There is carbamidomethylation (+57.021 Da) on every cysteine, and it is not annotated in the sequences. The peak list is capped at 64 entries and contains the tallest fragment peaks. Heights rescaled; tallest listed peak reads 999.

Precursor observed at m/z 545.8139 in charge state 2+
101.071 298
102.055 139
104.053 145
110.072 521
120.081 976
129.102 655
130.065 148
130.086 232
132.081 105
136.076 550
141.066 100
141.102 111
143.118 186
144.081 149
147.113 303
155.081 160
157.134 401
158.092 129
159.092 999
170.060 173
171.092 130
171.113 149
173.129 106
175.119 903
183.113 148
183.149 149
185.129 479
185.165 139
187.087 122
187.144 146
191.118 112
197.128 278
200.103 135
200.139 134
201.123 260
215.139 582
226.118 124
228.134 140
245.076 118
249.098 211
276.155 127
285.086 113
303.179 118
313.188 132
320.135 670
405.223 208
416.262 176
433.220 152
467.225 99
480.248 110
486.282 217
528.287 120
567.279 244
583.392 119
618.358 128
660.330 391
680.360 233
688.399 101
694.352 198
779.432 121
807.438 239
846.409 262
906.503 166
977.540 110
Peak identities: 175.119 (y1 +R), 467.225 (y3 +YE), 694.352 (y5 +NI), 807.438 (y6 +L), 906.503 (y7 +V), 977.540 (y8 +A), 185.129 (b2 +IA), 158.092 (y1-NH3), 157.134 (a2), 102.055 (imm(E)), 136.076 (imm(Y))
Peptide: IAVLNIYER
P(correct): 0.99
Formula: C50H83N13O14; Theoretical neutral mass: 1089.6182 Da; Mass error: -4.6 ppm; Intensity explained: 22%; Backbone bonds with an ion: 6 of 8; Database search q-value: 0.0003; Protein match: Serine/threonine protein kinase (stk-46, V5IPB8); Residues: 895-903; Observed mass: 1089.613 Da; Order not shown by the fragments: N5-I6, Y7-E8

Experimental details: Material from Neurospora crassa was analysed. Conditions of this sample: strain: FGSC 2489; genotype: wild type; medium: Vogel's salts, pre-grown on 2% sucrose; treatment: glucomannodextrins; dose: 2 mM; time: 2 minute. enzyme=trypsin. Analysis was carried out on Q Exactive.